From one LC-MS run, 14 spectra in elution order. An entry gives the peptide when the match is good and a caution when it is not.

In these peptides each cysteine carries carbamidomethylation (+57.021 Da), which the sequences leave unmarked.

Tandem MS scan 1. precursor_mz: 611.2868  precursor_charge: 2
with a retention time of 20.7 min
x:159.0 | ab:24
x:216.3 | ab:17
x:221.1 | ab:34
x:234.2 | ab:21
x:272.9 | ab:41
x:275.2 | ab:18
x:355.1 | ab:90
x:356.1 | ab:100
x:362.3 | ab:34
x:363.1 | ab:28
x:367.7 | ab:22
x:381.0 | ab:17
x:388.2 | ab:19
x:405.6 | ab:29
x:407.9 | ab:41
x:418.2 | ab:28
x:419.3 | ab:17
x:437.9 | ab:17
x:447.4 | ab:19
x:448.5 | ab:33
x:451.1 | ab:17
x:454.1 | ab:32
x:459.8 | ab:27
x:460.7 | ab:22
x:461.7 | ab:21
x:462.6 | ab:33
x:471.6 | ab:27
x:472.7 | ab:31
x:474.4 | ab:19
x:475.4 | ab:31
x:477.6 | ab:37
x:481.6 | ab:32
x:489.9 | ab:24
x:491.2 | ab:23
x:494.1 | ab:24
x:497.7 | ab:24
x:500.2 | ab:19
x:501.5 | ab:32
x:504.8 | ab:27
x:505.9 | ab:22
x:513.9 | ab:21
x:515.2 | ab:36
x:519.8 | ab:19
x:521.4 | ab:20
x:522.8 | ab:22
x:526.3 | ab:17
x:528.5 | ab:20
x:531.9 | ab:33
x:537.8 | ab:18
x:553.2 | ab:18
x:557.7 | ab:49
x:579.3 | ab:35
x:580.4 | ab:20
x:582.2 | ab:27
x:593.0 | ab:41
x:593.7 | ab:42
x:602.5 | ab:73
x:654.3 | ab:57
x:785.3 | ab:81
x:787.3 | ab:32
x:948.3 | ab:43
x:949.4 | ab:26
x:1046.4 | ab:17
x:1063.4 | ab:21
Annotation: no assignments
Sequences that fit: no reliable match

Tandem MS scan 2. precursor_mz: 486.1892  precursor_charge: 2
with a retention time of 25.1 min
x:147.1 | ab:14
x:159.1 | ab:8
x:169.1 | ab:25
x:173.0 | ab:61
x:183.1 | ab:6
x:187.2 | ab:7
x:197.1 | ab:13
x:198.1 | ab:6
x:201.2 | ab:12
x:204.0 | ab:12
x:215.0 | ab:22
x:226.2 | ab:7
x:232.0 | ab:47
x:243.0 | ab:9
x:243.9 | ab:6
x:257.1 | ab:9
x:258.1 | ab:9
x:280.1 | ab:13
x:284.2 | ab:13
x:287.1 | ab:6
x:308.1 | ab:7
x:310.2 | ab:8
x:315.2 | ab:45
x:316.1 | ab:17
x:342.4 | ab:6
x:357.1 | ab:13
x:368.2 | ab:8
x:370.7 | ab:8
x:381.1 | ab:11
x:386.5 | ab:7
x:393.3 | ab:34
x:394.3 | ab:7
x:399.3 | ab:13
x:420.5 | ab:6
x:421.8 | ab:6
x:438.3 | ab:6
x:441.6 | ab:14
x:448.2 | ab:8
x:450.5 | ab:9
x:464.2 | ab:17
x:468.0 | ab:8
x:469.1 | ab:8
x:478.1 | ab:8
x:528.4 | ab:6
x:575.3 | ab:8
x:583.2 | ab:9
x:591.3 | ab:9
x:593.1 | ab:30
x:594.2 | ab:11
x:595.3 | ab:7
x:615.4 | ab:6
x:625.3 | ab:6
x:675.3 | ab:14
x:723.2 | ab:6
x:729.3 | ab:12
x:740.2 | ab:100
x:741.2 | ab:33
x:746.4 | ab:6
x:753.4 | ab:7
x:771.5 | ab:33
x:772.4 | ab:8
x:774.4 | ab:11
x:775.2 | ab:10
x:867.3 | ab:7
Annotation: a2 (204.0) | b2 (232.0) | y2-NH3 (287.1) | y5++ (370.7) | y6++ (450.5) | y3 (464.2) | y4 (593.1) | y4 M+1 (594.2) | y5-NH3 (723.2) | y5 (740.2) | y5 M+1 (741.2)
Sequences that fit:
* ACFECER: leaning, 80%
* something else: doubtful, 20%

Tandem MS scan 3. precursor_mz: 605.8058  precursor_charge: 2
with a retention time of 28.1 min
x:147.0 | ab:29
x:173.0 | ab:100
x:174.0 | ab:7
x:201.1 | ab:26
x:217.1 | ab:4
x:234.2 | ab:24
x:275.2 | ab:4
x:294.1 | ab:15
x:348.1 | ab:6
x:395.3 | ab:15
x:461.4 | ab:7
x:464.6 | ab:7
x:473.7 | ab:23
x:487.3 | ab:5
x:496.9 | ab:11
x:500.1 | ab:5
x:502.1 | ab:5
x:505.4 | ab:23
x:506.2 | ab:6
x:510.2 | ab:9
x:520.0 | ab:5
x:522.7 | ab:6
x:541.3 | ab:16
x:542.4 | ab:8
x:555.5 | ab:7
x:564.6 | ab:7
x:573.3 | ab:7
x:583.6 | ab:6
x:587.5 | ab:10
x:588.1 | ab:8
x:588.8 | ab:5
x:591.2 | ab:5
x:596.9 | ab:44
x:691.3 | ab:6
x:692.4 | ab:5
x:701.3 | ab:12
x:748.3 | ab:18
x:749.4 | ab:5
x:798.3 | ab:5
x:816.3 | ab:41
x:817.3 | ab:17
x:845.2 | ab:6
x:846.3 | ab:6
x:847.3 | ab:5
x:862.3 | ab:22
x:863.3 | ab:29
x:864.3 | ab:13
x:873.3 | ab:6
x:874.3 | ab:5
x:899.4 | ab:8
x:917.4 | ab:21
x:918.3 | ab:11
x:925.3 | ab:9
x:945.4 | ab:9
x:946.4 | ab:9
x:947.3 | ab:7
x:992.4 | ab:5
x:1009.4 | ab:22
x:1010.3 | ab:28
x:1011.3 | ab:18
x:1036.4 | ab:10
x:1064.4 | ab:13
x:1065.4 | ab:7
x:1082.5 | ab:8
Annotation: y1 (147.0) | y2 (294.1) | y3 (395.3) | y4 (510.2) | y9++ (541.3) | b5 (588.1) | parent-H2O++ (596.9) | b6 (701.3) | b7-H2O (798.3) | b7 (816.3) | b7 M+1 (817.3) | b8-H2O (899.4) | b8 (917.4) | b8 M+1 (918.3) | y8 (925.3) | b9 (1064.4) | b9 M+1 (1065.4)
Sequences that fit:
* ERSQSIDTFK: fairly confident, 90%
Mass error: -1.6 ppm
Matched intensity: 33%
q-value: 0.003
From protein: Small ribosomal subunit protein uS4 (rpsD, D6GQZ3)

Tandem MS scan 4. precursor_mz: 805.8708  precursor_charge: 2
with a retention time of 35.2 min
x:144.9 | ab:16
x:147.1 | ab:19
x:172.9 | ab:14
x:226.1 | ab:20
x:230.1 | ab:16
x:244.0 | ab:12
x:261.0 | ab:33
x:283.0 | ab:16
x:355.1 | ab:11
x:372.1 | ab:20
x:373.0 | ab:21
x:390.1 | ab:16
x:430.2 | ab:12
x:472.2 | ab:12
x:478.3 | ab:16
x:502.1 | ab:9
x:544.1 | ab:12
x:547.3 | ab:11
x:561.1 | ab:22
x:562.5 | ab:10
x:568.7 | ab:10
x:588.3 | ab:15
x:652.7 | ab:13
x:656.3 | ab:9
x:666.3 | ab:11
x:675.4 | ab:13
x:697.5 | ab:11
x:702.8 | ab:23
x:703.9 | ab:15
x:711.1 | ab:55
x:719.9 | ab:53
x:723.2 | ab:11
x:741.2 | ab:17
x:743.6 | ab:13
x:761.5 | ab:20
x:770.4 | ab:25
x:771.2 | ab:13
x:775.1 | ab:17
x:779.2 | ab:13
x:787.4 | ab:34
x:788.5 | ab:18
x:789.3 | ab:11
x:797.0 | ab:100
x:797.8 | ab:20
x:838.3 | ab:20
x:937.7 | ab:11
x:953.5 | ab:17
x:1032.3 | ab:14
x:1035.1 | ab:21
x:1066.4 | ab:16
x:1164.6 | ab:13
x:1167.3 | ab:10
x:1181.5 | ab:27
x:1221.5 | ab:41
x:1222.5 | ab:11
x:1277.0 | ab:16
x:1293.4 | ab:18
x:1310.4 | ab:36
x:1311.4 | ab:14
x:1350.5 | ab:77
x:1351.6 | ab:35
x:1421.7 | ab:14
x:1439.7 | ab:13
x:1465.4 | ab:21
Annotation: a2 (144.9) | y1 (147.1) | b2 (172.9) | y2 (261.0) | b3-H2O (283.0) | y3-H2O (372.1) | y3 (390.1) | b4 (430.2) | y11++ (719.9) | y12++ (770.4) | parent-H2O++ (797.0) | y6 (838.3) | y7 (953.5) | y8 (1066.4) | y9 (1181.5) | b10 (1221.5) | b10 M+1 (1222.5) | y10 (1310.4) | y10 M+1 (1311.4) | b11 (1350.5) | b11 M+1 (1351.6)
Sequences that fit:
* ATQEDLDRYEENK: confident, 99%
Mass error: +3.1 ppm
Matched intensity: 48%
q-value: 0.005
From protein: PSP1 C-terminal domain protein (HMPREF0389_00585, D6GSM7)

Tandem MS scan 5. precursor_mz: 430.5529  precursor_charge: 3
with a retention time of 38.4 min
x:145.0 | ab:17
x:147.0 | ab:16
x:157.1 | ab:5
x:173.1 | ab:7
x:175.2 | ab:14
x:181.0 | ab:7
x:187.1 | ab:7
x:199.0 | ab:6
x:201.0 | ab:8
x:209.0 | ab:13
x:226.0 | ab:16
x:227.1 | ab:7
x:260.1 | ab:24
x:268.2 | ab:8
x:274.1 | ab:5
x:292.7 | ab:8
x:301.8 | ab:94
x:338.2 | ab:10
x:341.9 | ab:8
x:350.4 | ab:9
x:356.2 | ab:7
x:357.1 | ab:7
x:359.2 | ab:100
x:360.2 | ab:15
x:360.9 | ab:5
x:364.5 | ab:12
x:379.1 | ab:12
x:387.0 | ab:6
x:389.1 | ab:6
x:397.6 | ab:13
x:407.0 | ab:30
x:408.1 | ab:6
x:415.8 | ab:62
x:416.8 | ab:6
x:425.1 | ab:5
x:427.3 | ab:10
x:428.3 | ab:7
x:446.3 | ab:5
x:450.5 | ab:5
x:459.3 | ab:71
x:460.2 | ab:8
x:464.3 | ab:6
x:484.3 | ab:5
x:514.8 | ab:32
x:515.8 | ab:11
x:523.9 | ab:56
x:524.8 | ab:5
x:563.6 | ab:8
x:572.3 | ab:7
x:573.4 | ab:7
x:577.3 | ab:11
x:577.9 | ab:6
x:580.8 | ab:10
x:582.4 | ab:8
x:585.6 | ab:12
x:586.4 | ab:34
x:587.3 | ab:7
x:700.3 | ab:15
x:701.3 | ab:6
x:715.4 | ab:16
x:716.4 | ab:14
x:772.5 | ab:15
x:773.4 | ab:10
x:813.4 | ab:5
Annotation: y1 (175.2) | b2-H2O (226.0) | y5++ (301.8) | y6-H2O++ (350.4) | b3-NH3 (356.2) | y6++ (359.2) | b7-H2O++ (379.1) | y7-H2O++ (407.0) | y7++ (415.8) | y3-NH3 (427.3) | y8++ (459.3) | y9++ (523.9) | y10++ (580.8)
Sequences that fit:
* ENESLDSALRR: confident, 99%
Mass error: -0.2 ppm
Matched intensity: 49%
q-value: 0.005
From protein: Small ribosomal subunit protein bS21 (rpsU, D6GS20)

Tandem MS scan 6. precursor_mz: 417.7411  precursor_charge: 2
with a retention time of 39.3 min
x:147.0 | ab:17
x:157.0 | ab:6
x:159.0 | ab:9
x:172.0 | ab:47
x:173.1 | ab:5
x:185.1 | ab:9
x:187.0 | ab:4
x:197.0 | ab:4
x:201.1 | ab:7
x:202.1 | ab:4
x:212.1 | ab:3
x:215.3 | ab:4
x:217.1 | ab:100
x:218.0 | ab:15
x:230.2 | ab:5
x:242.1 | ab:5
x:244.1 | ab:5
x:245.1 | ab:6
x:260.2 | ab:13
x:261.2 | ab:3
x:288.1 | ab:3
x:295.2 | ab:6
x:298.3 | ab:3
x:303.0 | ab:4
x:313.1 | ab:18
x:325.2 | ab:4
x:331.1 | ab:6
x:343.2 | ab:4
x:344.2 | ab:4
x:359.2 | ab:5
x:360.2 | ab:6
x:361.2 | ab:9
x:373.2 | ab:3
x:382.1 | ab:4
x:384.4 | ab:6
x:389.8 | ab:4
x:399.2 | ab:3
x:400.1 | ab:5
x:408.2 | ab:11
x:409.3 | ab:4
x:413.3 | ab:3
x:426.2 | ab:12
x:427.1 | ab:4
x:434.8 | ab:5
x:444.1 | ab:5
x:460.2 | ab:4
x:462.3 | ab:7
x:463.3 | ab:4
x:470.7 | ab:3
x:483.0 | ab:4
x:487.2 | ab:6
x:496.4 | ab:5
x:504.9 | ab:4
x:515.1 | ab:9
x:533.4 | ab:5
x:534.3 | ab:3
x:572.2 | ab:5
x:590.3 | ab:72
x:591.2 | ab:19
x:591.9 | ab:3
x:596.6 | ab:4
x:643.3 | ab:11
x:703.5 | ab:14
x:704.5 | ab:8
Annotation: y1 (147.0) | a2 (217.1) | y2-H2O (242.1) | b2 (245.1) | y2 (260.2) | y3 (361.2) | b4 (373.2) | y4 (462.3) | y6 (590.3) | y6 M+1 (591.2) | y7 (703.5)
Sequences that fit:
* MIGATTLK: confident, 99%
Mass error: -0.5 ppm
Matched intensity: 44%
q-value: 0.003
From protein: Chaperone protein ClpB (clpB, D6GPV1)

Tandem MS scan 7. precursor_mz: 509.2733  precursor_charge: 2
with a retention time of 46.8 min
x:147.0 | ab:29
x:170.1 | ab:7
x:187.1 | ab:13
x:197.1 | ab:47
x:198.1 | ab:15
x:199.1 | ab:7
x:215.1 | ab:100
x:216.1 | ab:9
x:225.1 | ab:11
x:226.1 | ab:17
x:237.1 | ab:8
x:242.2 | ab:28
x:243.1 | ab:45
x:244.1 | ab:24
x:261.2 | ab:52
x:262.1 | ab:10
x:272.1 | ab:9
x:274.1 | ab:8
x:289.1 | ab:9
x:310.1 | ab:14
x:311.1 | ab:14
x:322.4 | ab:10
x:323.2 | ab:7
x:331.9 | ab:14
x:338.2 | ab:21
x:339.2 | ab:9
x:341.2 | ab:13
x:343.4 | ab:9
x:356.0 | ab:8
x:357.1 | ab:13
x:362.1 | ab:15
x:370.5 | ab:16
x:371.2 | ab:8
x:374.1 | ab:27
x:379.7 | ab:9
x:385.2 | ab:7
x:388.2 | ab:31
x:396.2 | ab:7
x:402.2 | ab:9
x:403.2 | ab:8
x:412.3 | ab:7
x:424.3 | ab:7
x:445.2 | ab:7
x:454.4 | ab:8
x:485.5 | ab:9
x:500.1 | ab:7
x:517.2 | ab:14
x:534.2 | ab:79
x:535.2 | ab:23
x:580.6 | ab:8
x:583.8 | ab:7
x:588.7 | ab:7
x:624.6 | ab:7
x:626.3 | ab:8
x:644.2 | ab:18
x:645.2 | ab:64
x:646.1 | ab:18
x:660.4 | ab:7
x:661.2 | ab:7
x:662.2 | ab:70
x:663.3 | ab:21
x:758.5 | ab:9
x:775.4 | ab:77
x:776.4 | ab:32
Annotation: y1 (147.0) | a2 (215.1) | b2-H2O (225.1) | b2 (243.1) | y2 (261.2) | b3-H2O (338.2) | y3 (374.1) | y6++ (388.2) | y4-NH3 (517.2) | y4 (534.2) | y4 M+1 (535.2) | b5-H2O (626.3) | b5 (644.2) | y5-NH3 (645.2) | y5-NH3 M+1 (646.1) | y5 (662.2) | y5 M+1 (663.3) | y6 (775.4) | y6 M+1 (776.4)
Sequences that fit:
* ELLQCINK: confident, 99%
Mass error: -0.4 ppm
Matched intensity: 60%
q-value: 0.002
From protein: Orotidine-5'-phosphate decarboxylase (pyrF, D6GQ14)

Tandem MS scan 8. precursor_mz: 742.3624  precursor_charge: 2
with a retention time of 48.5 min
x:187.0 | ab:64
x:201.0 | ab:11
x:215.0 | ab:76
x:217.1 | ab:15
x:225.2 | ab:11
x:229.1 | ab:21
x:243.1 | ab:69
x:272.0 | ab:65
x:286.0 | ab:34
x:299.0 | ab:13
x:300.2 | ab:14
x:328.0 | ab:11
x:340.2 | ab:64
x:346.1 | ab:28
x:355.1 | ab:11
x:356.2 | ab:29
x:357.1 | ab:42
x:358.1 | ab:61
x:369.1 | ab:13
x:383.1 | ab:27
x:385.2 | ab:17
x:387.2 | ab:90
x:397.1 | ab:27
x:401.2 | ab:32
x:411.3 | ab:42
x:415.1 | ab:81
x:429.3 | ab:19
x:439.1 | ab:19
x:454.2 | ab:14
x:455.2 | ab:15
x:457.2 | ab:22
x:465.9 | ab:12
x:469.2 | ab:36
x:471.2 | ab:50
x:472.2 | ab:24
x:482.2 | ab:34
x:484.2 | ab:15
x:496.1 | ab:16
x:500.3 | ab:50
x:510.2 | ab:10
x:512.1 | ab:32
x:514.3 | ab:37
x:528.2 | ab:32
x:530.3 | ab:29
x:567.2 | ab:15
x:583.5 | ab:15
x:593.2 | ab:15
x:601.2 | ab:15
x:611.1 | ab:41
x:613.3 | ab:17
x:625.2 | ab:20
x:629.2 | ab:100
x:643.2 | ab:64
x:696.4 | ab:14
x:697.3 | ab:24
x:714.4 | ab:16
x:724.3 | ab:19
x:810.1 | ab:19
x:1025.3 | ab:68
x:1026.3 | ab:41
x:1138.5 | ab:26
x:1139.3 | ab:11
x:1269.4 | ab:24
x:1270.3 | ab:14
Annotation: a2 (187.0) | b2 (215.0) | b3-H2O (328.0) | b3 (346.1) | b5-H2O (528.2) | y4 (567.2) | y5 (696.4) | y6 (810.1) | y8 (1025.3) | y8 M+1 (1026.3) | y9 (1138.5) | y9 M+1 (1139.3) | y10 (1269.4) | y10 M+1 (1270.3)
Sequences that fit:
* TLMISQNEEYQK: tentative, 50%
* something else: tentative, 50%

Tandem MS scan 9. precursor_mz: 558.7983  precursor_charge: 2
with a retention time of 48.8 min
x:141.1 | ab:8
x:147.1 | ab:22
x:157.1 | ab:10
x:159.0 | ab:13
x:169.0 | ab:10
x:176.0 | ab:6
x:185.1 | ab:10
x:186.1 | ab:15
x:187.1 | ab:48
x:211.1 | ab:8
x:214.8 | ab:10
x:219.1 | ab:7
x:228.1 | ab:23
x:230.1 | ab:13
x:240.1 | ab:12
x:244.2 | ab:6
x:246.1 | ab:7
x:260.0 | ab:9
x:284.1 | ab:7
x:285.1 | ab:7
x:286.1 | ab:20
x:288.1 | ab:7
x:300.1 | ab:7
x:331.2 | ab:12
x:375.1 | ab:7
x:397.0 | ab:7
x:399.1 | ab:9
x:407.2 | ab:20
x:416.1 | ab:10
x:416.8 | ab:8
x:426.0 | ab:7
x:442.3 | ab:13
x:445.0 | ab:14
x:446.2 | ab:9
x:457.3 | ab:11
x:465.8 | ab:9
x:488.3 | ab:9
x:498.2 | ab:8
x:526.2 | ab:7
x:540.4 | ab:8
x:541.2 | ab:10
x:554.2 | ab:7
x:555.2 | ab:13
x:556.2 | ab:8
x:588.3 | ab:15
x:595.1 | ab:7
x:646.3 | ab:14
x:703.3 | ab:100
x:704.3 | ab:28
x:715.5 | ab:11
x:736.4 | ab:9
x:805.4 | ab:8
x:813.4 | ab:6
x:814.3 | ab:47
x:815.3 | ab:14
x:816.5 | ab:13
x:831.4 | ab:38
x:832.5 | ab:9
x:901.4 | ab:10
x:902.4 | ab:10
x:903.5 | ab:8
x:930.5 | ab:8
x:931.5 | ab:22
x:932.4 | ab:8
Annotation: y1 (147.1) | a2 (159.0) | b2-H2O (169.0) | b2 (187.1) | b3 (286.1) | y3 (331.2) | b4-NH3 (397.0) | y8++ (416.1) | y4 (446.2) | y9++ (465.8) | b6-NH3 (541.2) | y6 (646.3) | y7 (703.3) | y7 M+1 (704.3) | y8-H2O (813.4) | y8-NH3 (814.3) | y8-NH3 M+1 (815.3) | y8 (831.4) | y8 M+1 (832.5) | y9 (930.5)
Sequences that fit:
* ADVQGSIDAIK: confident, 98%
Mass error: -0.2 ppm
Matched intensity: 50%
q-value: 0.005
From protein: Translation initiation factor IF-2 (infB, D6GRX2)

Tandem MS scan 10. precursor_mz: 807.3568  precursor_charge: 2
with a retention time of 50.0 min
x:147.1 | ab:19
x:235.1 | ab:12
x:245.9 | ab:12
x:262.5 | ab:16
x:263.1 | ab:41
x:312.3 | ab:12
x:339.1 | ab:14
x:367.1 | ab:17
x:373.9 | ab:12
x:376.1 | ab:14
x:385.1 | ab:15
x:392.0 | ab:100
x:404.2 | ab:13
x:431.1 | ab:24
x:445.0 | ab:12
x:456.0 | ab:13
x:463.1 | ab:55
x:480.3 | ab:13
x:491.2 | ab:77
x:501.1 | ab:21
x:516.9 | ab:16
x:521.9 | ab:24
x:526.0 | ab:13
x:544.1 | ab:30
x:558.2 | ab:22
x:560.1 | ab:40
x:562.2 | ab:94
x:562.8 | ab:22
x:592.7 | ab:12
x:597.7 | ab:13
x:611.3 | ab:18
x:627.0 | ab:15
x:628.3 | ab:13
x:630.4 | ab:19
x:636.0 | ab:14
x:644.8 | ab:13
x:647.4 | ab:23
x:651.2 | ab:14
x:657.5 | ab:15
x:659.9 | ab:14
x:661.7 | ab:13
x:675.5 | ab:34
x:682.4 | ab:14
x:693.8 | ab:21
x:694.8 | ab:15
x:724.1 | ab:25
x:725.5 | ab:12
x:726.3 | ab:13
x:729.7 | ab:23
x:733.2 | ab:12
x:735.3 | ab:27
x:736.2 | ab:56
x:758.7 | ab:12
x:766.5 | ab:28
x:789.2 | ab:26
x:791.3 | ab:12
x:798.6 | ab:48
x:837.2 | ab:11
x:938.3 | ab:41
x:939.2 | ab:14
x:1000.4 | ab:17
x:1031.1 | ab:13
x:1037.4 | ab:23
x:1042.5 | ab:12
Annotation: no assignments
Sequences that fit: no confident match

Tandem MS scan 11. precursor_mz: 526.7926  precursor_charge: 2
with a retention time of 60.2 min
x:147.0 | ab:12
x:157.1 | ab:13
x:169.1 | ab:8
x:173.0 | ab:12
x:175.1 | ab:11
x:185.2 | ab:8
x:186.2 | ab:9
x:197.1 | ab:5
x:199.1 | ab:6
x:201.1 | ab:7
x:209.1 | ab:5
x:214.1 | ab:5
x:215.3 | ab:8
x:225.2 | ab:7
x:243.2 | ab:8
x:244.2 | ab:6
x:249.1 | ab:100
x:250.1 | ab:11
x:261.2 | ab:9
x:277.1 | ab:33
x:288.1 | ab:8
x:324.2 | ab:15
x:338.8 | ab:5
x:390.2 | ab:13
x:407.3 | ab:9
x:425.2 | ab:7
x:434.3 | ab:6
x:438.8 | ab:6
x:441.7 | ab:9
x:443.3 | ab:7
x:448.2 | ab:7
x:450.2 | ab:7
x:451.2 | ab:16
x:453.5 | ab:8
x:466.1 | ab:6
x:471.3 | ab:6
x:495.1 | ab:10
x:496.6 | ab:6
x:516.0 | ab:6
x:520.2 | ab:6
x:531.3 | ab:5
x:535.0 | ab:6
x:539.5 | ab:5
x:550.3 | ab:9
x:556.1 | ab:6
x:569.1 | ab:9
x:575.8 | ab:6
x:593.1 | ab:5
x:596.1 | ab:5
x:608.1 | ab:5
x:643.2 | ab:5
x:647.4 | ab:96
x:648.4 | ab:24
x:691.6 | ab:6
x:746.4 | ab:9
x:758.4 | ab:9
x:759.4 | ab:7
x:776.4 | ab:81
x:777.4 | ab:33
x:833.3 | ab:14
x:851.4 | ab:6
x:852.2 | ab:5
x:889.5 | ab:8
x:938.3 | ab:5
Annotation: y1-H2O (157.1) | y1 (175.1) | a2 (249.1) | b2 (277.1) | y2 (288.1) | y5++ (324.2) | y3-NH3 (434.3) | y3 (451.2) | y4 (550.3) | y5 (647.4) | y5 M+1 (648.4) | y6-H2O (758.4) | y6 (776.4) | y6 M+1 (777.4) | y7 (889.5)
Sequences that fit:
* YIEPVYLR: confident, 99%
Mass error: +0.4 ppm
Matched intensity: 56%
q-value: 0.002
From protein: Universal bacterial protein YeaZ (yeaZ, D6GTK5)

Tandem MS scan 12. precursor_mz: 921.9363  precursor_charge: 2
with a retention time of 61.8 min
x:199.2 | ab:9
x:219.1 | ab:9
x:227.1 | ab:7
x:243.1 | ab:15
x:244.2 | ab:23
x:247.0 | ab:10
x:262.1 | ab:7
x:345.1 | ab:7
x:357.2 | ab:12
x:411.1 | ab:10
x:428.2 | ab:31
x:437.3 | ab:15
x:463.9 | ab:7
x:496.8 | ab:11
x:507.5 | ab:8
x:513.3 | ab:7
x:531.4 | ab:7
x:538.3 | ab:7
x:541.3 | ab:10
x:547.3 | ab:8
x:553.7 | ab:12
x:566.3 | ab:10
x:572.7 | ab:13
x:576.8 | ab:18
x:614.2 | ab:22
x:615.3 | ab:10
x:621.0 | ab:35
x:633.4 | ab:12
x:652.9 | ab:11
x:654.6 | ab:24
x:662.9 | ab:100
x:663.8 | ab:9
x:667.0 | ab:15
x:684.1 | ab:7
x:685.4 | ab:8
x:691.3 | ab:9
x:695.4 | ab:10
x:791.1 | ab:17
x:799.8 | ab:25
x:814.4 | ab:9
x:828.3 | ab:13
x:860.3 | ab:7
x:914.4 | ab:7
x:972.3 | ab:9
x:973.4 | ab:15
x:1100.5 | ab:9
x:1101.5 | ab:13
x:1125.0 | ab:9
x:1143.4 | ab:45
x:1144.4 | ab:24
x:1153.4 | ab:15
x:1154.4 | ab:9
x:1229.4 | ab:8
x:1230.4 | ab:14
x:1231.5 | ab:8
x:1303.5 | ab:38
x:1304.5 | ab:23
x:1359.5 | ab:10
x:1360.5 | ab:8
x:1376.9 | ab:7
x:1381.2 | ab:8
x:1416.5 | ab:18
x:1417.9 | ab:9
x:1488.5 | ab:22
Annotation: no assignments
Sequences that fit: no reliable match

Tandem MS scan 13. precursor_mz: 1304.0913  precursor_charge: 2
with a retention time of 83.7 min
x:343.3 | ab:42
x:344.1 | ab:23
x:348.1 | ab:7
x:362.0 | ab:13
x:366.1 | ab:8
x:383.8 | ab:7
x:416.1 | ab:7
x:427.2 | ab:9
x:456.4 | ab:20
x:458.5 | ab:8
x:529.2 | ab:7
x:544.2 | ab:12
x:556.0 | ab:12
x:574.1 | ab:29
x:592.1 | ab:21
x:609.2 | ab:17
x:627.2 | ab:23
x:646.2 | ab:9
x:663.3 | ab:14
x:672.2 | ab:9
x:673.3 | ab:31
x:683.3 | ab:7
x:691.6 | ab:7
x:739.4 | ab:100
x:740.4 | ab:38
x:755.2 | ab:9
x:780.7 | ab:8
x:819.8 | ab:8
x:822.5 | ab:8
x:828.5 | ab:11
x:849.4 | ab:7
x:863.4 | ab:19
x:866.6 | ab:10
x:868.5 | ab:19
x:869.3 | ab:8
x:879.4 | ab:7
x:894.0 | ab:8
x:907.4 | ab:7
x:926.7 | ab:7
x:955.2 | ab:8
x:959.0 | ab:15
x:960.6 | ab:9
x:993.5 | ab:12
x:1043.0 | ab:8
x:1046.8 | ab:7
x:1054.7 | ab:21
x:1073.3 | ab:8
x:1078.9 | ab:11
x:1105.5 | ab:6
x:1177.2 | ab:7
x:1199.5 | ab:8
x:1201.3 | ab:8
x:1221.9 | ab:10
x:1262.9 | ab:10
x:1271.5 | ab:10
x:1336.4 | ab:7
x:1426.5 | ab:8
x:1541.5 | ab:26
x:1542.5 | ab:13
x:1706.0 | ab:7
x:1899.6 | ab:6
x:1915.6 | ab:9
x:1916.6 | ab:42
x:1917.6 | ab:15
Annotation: no assignments
Sequences that fit: no reliable match

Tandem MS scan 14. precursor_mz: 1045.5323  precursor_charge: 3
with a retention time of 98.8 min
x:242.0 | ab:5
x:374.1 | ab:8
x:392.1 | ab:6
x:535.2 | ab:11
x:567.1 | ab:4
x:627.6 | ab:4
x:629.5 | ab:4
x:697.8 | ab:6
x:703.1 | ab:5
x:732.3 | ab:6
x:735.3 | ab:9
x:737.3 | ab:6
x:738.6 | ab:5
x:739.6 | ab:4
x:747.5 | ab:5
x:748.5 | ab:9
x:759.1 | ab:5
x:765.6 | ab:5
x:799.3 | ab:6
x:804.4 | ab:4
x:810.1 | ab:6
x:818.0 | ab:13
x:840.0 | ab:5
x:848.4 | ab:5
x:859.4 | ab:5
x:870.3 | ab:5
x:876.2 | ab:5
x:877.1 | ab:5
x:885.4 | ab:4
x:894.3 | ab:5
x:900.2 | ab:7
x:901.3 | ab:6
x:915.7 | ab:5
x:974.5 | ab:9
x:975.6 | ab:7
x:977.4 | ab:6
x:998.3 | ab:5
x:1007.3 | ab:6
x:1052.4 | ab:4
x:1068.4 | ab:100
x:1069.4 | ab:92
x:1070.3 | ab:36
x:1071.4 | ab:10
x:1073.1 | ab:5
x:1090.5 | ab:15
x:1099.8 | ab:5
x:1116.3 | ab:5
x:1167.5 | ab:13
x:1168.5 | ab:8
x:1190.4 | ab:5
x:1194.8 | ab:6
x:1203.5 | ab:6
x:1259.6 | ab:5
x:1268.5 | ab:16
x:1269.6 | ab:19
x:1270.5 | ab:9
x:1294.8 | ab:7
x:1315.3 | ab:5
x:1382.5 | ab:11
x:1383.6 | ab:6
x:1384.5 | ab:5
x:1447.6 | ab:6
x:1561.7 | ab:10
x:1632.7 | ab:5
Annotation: no assignments
Sequences that fit: no reliable match

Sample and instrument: The sample derives from Filifactor alocis. Experimental condition: material: cells; medium: fastidious anaerobe agar; time: 3 days; extract: tryptic digest (PreOmics iST). The digest was prepared with trypsin. How were the spectra acquired? On Orbitrap Fusion, using HCD. Expect fragment mass errors of up to 0.5 m/z.